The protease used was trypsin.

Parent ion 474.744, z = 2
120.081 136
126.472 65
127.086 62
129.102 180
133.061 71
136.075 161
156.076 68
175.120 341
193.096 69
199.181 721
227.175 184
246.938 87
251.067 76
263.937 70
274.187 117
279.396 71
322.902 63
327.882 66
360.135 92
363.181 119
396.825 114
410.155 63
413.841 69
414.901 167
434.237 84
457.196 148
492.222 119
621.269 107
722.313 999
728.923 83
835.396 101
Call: LITEEMGR
Posterior probability: 0.99
Modifications: none | Elemental formula: C39H69N11O14S | Calculated mass: 947.4746 Da | Explained intensity: 55% | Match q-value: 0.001 | Source protein: Small ribosomal subunit protein eS1 (PTSG_09619, F2ULI5) | Position in protein: 187-194 | Organism: Salpingoeca rosetta | Measured neutral mass: 947.473 Da
Ions assigned: 175.12 [y1]; 199.18 [a2]; 227.18 [b2]; 363.18 [y3]; 492.22 [y4]; 621.27 [y5]; 722.31 [y6]; 835.40 [y7]